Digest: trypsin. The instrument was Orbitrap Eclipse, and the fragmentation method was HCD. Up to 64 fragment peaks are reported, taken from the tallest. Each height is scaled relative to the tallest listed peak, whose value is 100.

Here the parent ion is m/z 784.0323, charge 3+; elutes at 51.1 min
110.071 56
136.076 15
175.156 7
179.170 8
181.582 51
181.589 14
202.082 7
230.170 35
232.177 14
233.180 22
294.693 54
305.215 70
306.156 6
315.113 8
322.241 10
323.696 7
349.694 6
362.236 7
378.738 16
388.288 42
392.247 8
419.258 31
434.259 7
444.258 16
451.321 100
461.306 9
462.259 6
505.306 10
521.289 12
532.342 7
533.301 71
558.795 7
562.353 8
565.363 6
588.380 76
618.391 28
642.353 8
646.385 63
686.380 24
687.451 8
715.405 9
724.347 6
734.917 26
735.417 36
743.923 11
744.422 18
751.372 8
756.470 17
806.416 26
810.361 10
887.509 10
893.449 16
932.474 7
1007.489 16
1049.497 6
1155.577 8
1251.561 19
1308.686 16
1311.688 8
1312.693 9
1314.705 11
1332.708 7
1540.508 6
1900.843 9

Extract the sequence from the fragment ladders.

The neutral mass calculated from the precursor m/z 784.0323 and charge 3+ is 2349.075 Da.

y series, read from the C-terminus, beginning at water plus a proton (19.018):
y1 451.321: +432.303 = K(+304.21)
y2 588.380: +137.059 = H
y3 687.451: +99.071 = V
Intact peptide (MH+) less the final y ion: 1662.63 = a gap, left open

b fragments, read from the N-terminus, starting with one proton (1.007):
b1 419.258: +418.251 = N with the terminal +304.21
b2 533.301: +114.043 = N
b3 646.385: +113.084 = L/I
b4 806.416: +160.031 = C(+57.02)
b5 893.449: +87.033 = S
b6 1007.489: +114.040 = N
b8 1251.561: +244.072 = possibly D + E, or M(+15.99) + P

From b 1251.561, y 687.451 and the neutral mass: 412.08 = a gap, left open

From these steps alone: [TMTpro]-NNLC[Carbamidomethyl]SN<gap 244.072><gap 412.08>VHK[TMTpro]. Any L could be I.

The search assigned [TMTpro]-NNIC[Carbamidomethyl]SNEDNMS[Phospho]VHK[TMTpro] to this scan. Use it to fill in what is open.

ED accounts for the 244.072 gap (calc. 244.070).
NMS[Phospho] accounts for the 412.08 gap (calc. 412.082).
Peptide mass: 2349.074 Da (calculated).

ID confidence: confident
Peak assignments: 110.071 -> immonium H, 202.082 -> internal SN, 294.693 -> y2++, 305.215 -> cleaved tag, 378.738 -> y4-H3PO4++, 419.258 -> b1, 444.258 -> y5-H3PO4++, 451.321 -> y1, 505.306 -> a2, 533.301 -> b2, 558.795 -> y7-H3PO4++, 588.380 -> y2, 618.391 -> a3, 646.385 -> b3, 687.451 -> y3, 751.372 -> parent-H3PO4+++, 756.470 -> y4-H3PO4, 806.416 -> b4, 887.509 -> y5-H3PO4, 893.449 -> b5, 1007.489 -> b6, 1251.561 -> b8